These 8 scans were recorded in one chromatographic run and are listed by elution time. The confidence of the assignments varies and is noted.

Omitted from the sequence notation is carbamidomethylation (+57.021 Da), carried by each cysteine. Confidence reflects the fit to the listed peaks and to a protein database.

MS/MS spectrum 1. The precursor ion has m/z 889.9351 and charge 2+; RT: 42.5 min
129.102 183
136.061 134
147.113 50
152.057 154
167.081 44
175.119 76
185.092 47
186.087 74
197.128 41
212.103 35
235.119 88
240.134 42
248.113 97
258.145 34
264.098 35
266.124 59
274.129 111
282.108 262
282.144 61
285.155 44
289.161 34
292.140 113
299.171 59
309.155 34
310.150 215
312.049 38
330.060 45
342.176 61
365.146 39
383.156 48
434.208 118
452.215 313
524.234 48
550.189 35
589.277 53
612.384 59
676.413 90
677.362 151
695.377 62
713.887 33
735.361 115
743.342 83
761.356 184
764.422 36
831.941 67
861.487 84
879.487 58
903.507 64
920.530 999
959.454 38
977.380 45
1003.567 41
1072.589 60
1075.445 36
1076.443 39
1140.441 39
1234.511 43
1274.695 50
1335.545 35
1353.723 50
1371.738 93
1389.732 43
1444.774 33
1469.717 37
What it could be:
* ATHPPSST[+79.9663]PPNPLLNR (fairly confident, 85%)
Mods: phosphorylation on T8; Intensity explained: 39%; Protein: Voltage-dependent L-type calcium channel subunit beta-1 (Cacnb1, Q8R3Z5)
Peaks accounted for:
| m/z | ion |
|---|---|
| 175.119 | y1+ |
| 282.144 | int PPS |
| 289.161 | y2+ |
| 292.140 | b3-H2O+ |
| 309.155 | int PPN |
| 310.150 | b3+ |
| 550.189 | int PPSST[+79.9663] |
| 612.384 | y5+ |
| 735.361 | y13++ |
| 761.356 | b8-H3PO4+ |
| 903.507 | y8-NH3+ |
| 920.530 | y8+ |
| 1003.567 | y9-H3PO4+ |
| 1274.695 | y12-H3PO4+ |
| 1371.738 | y13-H3PO4+ |
| 1469.717 | y13+ |

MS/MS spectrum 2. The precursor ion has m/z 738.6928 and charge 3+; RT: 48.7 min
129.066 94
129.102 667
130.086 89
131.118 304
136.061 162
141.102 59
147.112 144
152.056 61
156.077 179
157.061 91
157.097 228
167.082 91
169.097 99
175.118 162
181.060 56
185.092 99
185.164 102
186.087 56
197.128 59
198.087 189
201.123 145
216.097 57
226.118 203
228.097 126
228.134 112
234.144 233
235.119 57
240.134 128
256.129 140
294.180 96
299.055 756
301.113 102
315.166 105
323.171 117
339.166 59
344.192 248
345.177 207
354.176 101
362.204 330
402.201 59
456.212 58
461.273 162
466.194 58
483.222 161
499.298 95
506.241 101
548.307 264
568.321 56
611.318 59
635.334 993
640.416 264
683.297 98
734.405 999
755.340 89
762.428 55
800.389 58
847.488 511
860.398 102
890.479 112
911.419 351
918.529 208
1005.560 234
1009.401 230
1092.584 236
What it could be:
* GVS[+79.9663]QEKDGQISSAIVSSVQSK (confident, 99%)
Mods: phosphorylation on S3; Intensity explained: 65%; Protein: Splicing factor, suppressor of white-apricot homolog (Sfswap, Q3USH5)
Peaks accounted for:
| m/z | ion |
|---|---|
| 129.102 | a2+ |
| 130.086 | y1-NH3+ |
| 147.112 | y1+ |
| 157.097 | b2+ |
| 186.087 | int GQ |
| 198.087 | int QS-H2O |
| 201.123 | int IS |
| 216.097 | int QS |
| 226.118 | b3-H3PO4+ |
| 228.134 | int VQ |
| 234.144 | y2+ |
| 301.113 | int DGQ |
| 315.166 | int SVQ |
| 344.192 | y3-H2O+ |
| 345.177 | y3-NH3+ |
| 354.176 | b4-H3PO4+ |
| 362.204 | y3+ |
| 402.201 | int SSVQ |
| 456.212 | b9-H3PO4++ |
| 461.273 | y4+ |
| 483.222 | b5-H3PO4+ |
| 548.307 | y5+ |
| 611.318 | b6-H3PO4+ |
| 635.334 | y6+ |
| 734.405 | y7+ |
| 847.488 | y8+ |
| 911.419 | b9-H3PO4+ |
| 918.529 | y9+ |
| 1005.560 | y10+ |
| 1009.401 | b9+ |
| 1092.584 | y11+ |

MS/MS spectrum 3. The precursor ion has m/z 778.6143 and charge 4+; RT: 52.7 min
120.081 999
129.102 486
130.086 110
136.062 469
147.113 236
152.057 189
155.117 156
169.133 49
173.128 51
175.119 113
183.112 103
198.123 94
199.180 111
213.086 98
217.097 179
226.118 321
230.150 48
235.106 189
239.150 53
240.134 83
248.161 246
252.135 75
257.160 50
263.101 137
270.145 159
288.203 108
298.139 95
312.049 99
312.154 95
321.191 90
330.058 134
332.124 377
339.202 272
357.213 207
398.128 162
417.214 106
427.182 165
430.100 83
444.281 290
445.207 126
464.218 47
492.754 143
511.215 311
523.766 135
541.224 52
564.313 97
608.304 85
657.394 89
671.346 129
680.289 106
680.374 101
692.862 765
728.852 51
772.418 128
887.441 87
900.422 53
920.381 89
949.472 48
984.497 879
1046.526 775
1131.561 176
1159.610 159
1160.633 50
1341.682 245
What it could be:
* FDS[+79.9663]LEDSPEEREPLQKFPDDVNPVTK (leaning, 70%)
* FDSLEDS[+79.9663]PEEREPLQKFPDDVNPVTK (doubtful, 15%)
Same sequence; the site is what is uncertain.
Protein: Succinate dehydrogenase assembly factor 4, mitochondrial (Sdhaf4, Q8BTE0)
Peaks accounted for (first sequence):
| m/z | ion |
|---|---|
| 120.081 | immonium F |
| 129.102 | y1-H2O+ |
| 130.086 | y1-NH3+ |
| 147.113 | y1+ |
| 230.150 | y2-H2O+ |
| 235.106 | a2+ |
| 248.161 | y2+ |
| 263.101 | b2+ |
| 332.124 | b3-H3PO4+ |
| 339.202 | int PLQ |
| 427.182 | int PDDV |
| 430.100 | b3+ |
| 444.281 | y4+ |
| 445.207 | b4-H3PO4+ |
| 492.754 | y9++ |
| 541.224 | int PDDVN |
| 657.394 | y6+ |
| 671.346 | y17+++ |
| 772.418 | y7+ |
| 887.441 | y8+ |
| 984.497 | y9+ |
| 1131.561 | y10+ |
| 1341.682 | y23++ |

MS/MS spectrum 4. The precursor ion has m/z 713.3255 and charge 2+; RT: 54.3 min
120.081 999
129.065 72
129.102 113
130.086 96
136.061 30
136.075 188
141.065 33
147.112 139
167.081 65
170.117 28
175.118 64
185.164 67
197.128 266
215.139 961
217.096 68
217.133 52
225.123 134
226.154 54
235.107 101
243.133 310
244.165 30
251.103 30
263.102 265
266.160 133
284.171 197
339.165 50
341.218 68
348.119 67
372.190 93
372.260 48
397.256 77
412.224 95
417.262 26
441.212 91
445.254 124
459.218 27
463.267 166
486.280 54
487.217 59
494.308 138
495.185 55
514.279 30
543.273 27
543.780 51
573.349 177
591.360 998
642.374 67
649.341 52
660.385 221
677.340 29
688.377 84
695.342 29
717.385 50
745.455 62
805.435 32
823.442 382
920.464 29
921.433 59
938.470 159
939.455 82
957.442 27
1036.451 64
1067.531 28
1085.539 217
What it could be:
* ELFDYS[+79.9663]PPLHK (confident, 99%)
Mods: phosphorylation on S6; Intensity explained: 72%; Protein: Bcl-2-associated transcription factor 1 (Bclaf1, Q8K019)
Peaks accounted for:
| m/z | ion |
|---|---|
| 120.081 | immonium F |
| 129.102 | y1-H2O+ |
| 130.086 | y1-NH3+ |
| 136.075 | immonium Y |
| 147.112 | y1+ |
| 215.139 | a2+ |
| 225.123 | b2-H2O+ |
| 235.107 | int FD-CO |
| 243.133 | b2+ |
| 263.102 | int FD |
| 266.160 | y2-H2O+ |
| 284.171 | y2+ |
| 372.190 | b3-H2O+ |
| 397.256 | y3+ |
| 412.224 | y7-H3PO4++ |
| 445.254 | int PPLH |
| 487.217 | b4-H2O+ |
| 494.308 | y4+ |
| 543.273 | y9-H3PO4++ |
| 591.360 | y5+ |
| 660.385 | y6-H3PO4+ |
| 823.442 | y7-H3PO4+ |
| 938.470 | y8-H3PO4+ |
| 1036.451 | y8+ |
| 1085.539 | y9-H3PO4+ |

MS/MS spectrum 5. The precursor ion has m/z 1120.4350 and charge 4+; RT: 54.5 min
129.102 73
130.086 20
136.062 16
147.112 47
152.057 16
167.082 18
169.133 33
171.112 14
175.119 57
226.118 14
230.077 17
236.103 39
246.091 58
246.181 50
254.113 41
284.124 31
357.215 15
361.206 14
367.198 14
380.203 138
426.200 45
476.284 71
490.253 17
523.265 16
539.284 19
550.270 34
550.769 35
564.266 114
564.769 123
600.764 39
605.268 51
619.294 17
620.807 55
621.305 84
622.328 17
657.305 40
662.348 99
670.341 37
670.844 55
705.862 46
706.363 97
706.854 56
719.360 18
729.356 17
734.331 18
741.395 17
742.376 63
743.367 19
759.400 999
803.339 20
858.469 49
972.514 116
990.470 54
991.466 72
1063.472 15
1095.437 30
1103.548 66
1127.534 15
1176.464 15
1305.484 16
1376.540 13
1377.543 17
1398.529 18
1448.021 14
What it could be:
* GEKEETEYEYS[+79.9663]GSEEEDDSHGEEGEPSS[+79.9663]IMNVPGESTLR (doubtful, 5%)
* GEKEETEYEYS[+79.9663]GSEEEDDSHGEEGEPS[+79.9663]SIMNVPGESTLR (doubtful, 5%)
* GEKEETEYEYSGS[+79.9663]EEEDDSHGEEGEPSS[+79.9663]IMNVPGESTLR (doubtful, 5%)
* GEKEETEYEYSGS[+79.9663]EEEDDSHGEEGEPS[+79.9663]SIMNVPGESTLR (doubtful, 5%)
Same sequence; the site is what is uncertain.
Peaks accounted for (first sequence):
| m/z | ion |
|---|---|
| 175.119 | y1+ |
| 246.091 | int MN |
| 284.124 | int GEP |
| 380.203 | y7++ |
| 426.200 | b4-H2O+ |
| 476.284 | y4+ |
| 662.348 | y6+ |
| 741.395 | y7-H2O+ |
| 742.376 | y7-NH3+ |
| 759.400 | y7+ |
| 803.339 | b7+ |
| 858.469 | y8+ |
| 972.514 | y9+ |
| 1095.437 | b9+ |
| 1103.548 | y10+ |

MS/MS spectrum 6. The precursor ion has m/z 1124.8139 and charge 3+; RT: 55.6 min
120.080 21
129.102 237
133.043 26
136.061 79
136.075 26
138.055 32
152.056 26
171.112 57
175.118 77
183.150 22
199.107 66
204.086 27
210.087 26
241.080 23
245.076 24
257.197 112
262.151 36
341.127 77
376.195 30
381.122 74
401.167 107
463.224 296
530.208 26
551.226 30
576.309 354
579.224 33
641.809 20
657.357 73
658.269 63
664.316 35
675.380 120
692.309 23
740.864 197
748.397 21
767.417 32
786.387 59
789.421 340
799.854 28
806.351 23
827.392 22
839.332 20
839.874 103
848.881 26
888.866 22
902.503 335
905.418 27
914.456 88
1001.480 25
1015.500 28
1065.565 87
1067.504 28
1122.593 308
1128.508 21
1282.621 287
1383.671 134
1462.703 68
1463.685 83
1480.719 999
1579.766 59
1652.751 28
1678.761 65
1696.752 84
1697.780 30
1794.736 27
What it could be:
* KKPSTDEQTS[+79.9663]S[+79.9663]AEEDVPTCGYLNVLSNSR (fairly confident, 90%)
Mods: phosphorylation on S10 and phosphorylation on S11; Intensity explained: 81%; Protein: Actin filament-associated protein 1 (Afap1, Q80YS6)
Peaks accounted for:
| m/z | ion |
|---|---|
| 129.102 | b2++ |
| 133.043 | immonium C(cam) |
| 136.075 | immonium Y |
| 171.112 | int PT-CO |
| 175.118 | y1+ |
| 199.107 | int PT |
| 245.076 | int DE |
| 257.197 | b2+ |
| 262.151 | y2+ |
| 376.195 | y3+ |
| 381.122 | int CGY |
| 401.167 | int PSTD |
| 463.224 | y4+ |
| 530.208 | int PSTDE |
| 576.309 | y5+ |
| 579.224 | int PTCGY |
| 641.809 | y11++ |
| 657.357 | b6+ |
| 658.269 | int PSTDEQ |
| 675.380 | y6+ |
| 692.309 | int PTCGYL |
| 740.864 | y13++ |
| 789.421 | y7+ |
| 902.503 | y8+ |
| 914.456 | b8+ |
| 1015.500 | b9+ |
| 1065.565 | y9+ |
| 1122.593 | y10+ |
| 1282.621 | y11+ |
| 1383.671 | y12+ |
| 1462.703 | y13-H2O+ |
| 1463.685 | y13-NH3+ |
| 1480.719 | y13+ |
| 1794.736 | b16-H3PO4+ |

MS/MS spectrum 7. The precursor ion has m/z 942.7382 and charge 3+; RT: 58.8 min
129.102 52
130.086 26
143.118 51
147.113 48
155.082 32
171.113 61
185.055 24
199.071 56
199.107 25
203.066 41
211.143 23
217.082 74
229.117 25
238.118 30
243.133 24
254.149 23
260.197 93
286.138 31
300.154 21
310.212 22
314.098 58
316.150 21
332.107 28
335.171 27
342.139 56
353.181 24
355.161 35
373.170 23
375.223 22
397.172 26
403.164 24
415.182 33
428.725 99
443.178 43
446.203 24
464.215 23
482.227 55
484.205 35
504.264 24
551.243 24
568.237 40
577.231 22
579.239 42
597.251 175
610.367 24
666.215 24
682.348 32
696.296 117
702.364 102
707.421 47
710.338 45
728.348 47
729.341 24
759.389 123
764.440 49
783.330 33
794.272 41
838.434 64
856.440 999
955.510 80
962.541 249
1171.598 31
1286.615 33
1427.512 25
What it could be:
* ASNS[+79.9663]PEQSSCLEGLDSEVPGPTEDLK (fairly confident, 85%)
* AS[+79.9663]NSPEQSSCLEGLDSEVPGPTEDLK (doubtful, 15%)
Same sequence; the site is what is uncertain.
Mods: phosphorylation on S4; Intensity explained: 79%; Protein: Leucine-rich repeat flightless-interacting protein 1 (Lrrfip1, Q3UZ39)
Peaks accounted for (first sequence):
| m/z | ion |
|---|---|
| 129.102 | y1-H2O+ |
| 130.086 | y1-NH3+ |
| 143.118 | int GL-CO |
| 147.113 | y1+ |
| 155.082 | int PG |
| 171.113 | int GL |
| 185.055 | int DS-H2O |
| 199.071 | int SE-H2O |
| 199.107 | int PT |
| 203.066 | int DS |
| 217.082 | int SE |
| 229.117 | int LD |
| 243.133 | int LE |
| 254.149 | int VPG |
| 260.197 | y2+ |
| 286.138 | int GLD |
| 300.154 | int LEG |
| 314.098 | int DSE-H2O |
| 316.150 | int LDS |
| 332.107 | int DSE |
| 342.139 | b4-H3PO4+ |
| 353.181 | int PGPT |
| 355.161 | int PEQ |
| 373.170 | int GLDS |
| 375.223 | y3+ |
| 403.164 | int CLE |
| 415.182 | int EGLD |
| 428.725 | y8++ |
| 443.178 | int PTED |
| 482.227 | int PGPTE |
| 504.264 | y4+ |
| 568.237 | b6-H3PO4+ |
| 597.251 | int PGPTED |
| 666.215 | b6+ |
| 696.296 | b7-H3PO4+ |
| 702.364 | y6+ |
| 759.389 | y7+ |
| 783.330 | b8-H3PO4+ |
| 794.272 | b7+ |
| 838.434 | y8-H2O+ |
| 856.440 | y8+ |
| 955.510 | y9+ |
| 1171.598 | y11+ |
| 1286.615 | y12+ |
| 1427.512 | b13+ |

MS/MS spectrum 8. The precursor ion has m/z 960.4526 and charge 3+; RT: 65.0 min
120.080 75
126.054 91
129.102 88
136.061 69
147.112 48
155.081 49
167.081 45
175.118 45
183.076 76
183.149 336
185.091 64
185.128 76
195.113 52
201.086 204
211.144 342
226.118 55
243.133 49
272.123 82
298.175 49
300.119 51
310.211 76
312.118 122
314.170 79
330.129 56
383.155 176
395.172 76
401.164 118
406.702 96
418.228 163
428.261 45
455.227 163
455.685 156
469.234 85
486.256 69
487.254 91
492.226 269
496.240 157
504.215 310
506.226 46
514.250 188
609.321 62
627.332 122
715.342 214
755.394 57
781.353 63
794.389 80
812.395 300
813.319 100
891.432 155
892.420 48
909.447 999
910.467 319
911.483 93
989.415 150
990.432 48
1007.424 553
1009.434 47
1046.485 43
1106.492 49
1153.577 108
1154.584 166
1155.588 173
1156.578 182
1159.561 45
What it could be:
* EAEALLQSM[+15.9949]GLTTDSPIVPPPMS[+79.9663]PSSK (confident, 99%)
Mods: oxidation on M9 and phosphorylation on S23; Intensity explained: 72%; Protein: Cytoplasmic dynein 1 intermediate chain 2 (Dync1i2, O88487)
Peaks accounted for:
| m/z | ion |
|---|---|
| 129.102 | y1-H2O+ |
| 147.112 | y1+ |
| 167.081 | int SP-H2O |
| 183.076 | b2-H2O+ |
| 183.149 | int PI-CO |
| 185.091 | int SP |
| 185.128 | int AL |
| 195.113 | int PP |
| 201.086 | b2+ |
| 211.144 | int PI |
| 272.123 | int AEA |
| 298.175 | int SPI |
| 300.119 | int DSP |
| 310.211 | int PIV |
| 312.118 | b3-H2O+ |
| 314.170 | int EAL |
| 330.129 | b3+ |
| 383.155 | b4-H2O+ |
| 401.164 | b4+ |
| 406.702 | y8-H3PO4++ |
| 418.228 | y4+ |
| 455.227 | y9-H3PO4++ |
| 455.685 | y8++ |
| 486.256 | a5+ |
| 487.254 | y5-H3PO4+ |
| 496.240 | b5-H2O+ |
| 504.215 | y9++ |
| 514.250 | b5+ |
| 609.321 | b6-H2O+ |
| 627.332 | b6+ |
| 715.342 | y7-H3PO4+ |
| 755.394 | b7+ |
| 812.395 | y8-H3PO4+ |
| 813.319 | y7+ |
| 909.447 | y9-H3PO4+ |
| 989.415 | y9-H2O+ |
| 1007.424 | y9+ |
| 1046.485 | b10+ |
| 1106.492 | y10+ |
| 1159.561 | b11+ |

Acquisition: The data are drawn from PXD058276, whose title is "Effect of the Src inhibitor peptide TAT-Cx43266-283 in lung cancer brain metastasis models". Biological source: Mus musculus. Experimental condition: extract: phosphopeptides (titanium dioxide enrichment). The peptides result from digestion with trypsin. Instrument of acquisition: Q Exactive.